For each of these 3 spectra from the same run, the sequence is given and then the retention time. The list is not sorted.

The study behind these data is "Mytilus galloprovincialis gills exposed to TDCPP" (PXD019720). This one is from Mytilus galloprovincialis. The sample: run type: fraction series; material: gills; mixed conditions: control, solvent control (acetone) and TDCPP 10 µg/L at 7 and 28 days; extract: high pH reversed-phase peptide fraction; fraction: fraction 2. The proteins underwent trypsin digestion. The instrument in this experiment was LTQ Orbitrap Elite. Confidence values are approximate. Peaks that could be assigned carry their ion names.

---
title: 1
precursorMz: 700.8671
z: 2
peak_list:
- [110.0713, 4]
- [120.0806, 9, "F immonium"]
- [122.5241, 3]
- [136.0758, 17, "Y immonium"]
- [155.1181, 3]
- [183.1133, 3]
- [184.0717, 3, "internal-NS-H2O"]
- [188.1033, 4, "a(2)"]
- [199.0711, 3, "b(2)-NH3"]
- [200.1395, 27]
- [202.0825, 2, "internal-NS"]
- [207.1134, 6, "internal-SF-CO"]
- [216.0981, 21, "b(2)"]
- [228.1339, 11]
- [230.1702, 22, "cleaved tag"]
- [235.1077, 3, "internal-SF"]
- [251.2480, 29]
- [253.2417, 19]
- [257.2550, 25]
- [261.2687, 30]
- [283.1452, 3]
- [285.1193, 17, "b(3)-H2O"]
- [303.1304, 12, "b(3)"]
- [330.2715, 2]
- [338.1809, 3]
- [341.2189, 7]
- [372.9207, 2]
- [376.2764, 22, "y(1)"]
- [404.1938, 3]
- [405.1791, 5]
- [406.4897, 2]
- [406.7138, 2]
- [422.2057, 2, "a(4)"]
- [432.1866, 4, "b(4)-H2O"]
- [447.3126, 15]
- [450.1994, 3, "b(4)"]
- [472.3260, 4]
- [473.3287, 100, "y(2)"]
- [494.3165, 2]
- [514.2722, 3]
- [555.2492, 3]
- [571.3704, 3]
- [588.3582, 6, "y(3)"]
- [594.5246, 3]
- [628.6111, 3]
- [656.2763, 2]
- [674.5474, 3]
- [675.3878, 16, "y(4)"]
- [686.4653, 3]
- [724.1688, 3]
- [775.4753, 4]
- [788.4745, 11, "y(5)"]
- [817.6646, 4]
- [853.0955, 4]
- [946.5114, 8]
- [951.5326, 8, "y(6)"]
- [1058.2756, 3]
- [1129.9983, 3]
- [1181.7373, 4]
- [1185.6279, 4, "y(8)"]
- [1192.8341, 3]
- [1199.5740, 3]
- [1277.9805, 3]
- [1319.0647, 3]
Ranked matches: {"TNSFYISDPK(+229.16)": "confident"}
RT: 99.4 min

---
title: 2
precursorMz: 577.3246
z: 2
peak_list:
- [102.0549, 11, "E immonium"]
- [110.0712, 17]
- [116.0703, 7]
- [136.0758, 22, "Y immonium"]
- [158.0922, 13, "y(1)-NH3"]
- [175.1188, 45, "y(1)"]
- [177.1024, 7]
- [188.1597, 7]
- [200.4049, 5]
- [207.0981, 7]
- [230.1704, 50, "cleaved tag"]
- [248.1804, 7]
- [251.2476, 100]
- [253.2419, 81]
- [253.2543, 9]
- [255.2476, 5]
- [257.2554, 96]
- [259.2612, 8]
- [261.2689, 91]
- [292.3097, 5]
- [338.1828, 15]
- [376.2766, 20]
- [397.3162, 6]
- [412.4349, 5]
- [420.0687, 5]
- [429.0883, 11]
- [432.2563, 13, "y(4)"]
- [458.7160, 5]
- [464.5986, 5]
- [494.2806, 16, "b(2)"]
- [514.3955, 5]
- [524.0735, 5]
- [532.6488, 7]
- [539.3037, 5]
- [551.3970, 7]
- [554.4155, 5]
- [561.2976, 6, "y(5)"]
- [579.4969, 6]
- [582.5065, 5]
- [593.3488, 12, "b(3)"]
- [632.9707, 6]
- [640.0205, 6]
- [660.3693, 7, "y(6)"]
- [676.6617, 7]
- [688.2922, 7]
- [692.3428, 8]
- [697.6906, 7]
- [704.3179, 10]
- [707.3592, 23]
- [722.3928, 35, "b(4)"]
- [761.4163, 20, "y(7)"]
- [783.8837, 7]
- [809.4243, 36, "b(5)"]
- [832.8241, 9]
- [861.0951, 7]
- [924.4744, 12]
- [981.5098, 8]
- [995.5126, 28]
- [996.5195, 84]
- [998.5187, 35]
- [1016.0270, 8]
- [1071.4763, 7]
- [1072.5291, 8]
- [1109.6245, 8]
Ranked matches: {"(+229.16)-YTVESVAR": "confident"}
RT: 74.2 min

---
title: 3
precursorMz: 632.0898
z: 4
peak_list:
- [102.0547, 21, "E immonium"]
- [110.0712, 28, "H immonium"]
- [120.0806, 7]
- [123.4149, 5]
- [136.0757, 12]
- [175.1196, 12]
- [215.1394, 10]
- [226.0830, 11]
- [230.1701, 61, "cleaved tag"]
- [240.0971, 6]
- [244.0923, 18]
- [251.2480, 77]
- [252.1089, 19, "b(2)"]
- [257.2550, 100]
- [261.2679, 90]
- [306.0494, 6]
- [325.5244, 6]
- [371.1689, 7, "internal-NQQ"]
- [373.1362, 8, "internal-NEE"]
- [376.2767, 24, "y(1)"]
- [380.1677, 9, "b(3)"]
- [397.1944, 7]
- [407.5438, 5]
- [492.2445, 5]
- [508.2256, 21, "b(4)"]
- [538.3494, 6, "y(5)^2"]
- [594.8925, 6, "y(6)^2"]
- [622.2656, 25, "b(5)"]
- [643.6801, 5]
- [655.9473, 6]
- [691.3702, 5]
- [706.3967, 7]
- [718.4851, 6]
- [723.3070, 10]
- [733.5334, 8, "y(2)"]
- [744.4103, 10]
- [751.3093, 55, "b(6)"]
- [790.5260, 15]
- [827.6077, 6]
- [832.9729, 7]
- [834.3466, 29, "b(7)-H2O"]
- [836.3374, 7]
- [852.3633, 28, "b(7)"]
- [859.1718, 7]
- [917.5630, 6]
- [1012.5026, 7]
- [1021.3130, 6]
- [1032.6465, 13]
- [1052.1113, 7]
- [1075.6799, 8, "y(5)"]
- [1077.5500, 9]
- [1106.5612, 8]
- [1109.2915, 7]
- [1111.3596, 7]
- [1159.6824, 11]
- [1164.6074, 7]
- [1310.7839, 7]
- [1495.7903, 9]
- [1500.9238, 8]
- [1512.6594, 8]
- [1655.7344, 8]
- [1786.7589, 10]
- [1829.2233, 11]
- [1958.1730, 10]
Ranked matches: {"HNQQNETLNEELENVK(+229.16)K(+229.16)": "confident"}
RT: 91.5 min